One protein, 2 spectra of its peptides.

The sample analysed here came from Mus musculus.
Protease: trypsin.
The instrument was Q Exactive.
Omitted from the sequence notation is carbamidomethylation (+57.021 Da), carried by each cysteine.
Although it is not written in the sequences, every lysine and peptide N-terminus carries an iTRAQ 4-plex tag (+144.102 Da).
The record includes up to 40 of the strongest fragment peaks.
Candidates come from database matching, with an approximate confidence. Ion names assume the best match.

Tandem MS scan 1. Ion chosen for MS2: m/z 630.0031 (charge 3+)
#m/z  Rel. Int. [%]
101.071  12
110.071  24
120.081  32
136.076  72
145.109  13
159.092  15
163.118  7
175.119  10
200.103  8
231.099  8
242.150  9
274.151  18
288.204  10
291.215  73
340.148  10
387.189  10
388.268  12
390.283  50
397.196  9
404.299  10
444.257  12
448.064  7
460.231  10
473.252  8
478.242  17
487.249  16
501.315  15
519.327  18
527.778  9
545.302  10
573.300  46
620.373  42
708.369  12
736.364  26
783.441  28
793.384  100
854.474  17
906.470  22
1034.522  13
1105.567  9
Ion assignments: y_1+ 291.215 | y_2+ 390.283 | y_3+ 519.327 | y_4+ 620.373 | y_5+ 783.441 | y_6+ 854.474 | b_1+ 274.151 | b_3+ 444.257 | b_4+ 573.300 | b_5+ 736.364 | b_6+ 793.384 | b_7+ 906.470 | b_8+ 1034.522 | b_9+ 1105.567 | y_3-H2O+ 501.315 | a_4+ 545.302 | a_5+ 708.369 | int(QA) 200.103 | int(TE) 231.099 | int(LQ) 242.150 | imm(Q) 101.071 | imm(Y) 136.076 | tag ion 145.109
Match: ELGEYGLQAYTEVK
Assignment confidence: 0.99
Other possibilities: none

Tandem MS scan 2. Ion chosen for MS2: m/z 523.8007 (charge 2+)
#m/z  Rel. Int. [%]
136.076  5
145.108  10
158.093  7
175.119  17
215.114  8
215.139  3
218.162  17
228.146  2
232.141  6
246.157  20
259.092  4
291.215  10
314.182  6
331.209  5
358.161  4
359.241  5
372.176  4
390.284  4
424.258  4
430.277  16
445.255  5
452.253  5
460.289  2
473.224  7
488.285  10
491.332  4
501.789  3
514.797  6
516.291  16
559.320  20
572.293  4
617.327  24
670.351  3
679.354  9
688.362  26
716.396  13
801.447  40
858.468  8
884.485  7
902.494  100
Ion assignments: y_1+ 175.119 | y_2+ 232.141 | y_3+ 331.209 | y_4+ 430.277 | y_5+ 559.320 | y_6+ 688.362 | y_7+ 801.447 | b_1+ 246.157 | b_2+ 359.241 | b_3+ 488.285 | b_4+ 617.327 | b_5+ 716.396 | y_1-NH3+ 158.093 | y_2-NH3+ 215.114 | y_3-NH3+ 314.182 | y_6-H2O+ 670.351 | a_1+ 218.162 | a_3+ 460.289 | p-H2O++ 514.797 | int(EE) 259.092 | int(EEV) 358.161 | int(IEE) 372.176 | tag ion 145.108
Match: TIEEVVGR
Assignment confidence: 0.99
Other possibilities: none

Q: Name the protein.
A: Aldehyde dehydrogenase, mitochondrial (Aldh2, P47738).

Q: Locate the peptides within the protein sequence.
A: TIEEVVGR (431-438), ELGEYGLQAYTEVK (495-508).

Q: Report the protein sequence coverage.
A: covered=22; length=519 residues; coverage=4%